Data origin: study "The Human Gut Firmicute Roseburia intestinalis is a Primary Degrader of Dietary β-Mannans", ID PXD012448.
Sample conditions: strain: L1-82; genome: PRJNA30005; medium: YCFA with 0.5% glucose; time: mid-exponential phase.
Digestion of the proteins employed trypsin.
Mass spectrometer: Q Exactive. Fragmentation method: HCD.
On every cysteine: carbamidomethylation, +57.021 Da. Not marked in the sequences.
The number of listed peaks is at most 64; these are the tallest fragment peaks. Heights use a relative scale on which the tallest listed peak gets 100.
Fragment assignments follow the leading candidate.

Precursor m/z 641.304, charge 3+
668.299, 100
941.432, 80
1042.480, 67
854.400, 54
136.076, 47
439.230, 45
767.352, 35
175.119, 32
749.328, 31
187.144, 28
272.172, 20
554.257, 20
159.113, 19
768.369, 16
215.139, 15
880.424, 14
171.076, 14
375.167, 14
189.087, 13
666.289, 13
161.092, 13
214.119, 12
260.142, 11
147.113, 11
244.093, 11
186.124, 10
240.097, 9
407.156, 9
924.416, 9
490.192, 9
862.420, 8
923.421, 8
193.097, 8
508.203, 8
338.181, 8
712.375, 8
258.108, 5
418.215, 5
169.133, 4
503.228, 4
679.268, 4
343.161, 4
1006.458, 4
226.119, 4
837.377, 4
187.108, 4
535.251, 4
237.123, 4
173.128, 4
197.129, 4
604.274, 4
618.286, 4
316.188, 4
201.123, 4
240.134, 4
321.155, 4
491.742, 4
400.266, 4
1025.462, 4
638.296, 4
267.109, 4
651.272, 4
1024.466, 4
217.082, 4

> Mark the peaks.
175.119 is y1 | 338.181 is y2 | 439.230 is y3 | 554.257 is y4 | 668.299 is y5 | 854.400 is y7 | 941.432 is y8 | 1042.480 is y9 | 260.142 is b2 | 375.167 is b3 | 503.228 is b5 | 666.289 is b6 | 880.424 is b8 | 321.155 is y2-NH3 | 651.272 is y5-NH3 | 837.377 is y7-NH3 | 923.421 is y8-H2O | 1024.466 is y9-H2O | 749.328 is b7-H2O | 862.420 is b8-H2O | 638.296 is a6 | 159.113 is internal-SV-CO | 161.092 is internal-TS-CO | 171.076 is internal-TS-H2O | 186.124 is internal-VN-CO | 187.108 is internal-SV | 187.144 is internal-TI-CO | 189.087 is internal-TS | 197.129 is internal-TI-H2O | 214.119 is internal-VN | 215.139 is internal-TI | 217.082 is internal-DT | 244.093 is internal-DAG | 316.188 is internal-TIT | 407.156 is internal-DAGY | 136.076 is immonium Y | 924.416 is y8-H2O M+1 | 1025.462 is y9-H2O M+1

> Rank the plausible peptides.
* MKDAGYTITSSVNDTYR	very strong

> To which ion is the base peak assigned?
It is y5 at m/z 668.299: the last 5 residues (NDTYR), charge 1+.

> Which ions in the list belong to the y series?
y1, y2, y3, y4, y5, y7, y8 and y9.

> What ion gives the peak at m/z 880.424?
Peak at m/z 880.424, assigned b8: the first 8 residues (MKDAGYTI), charge 1+.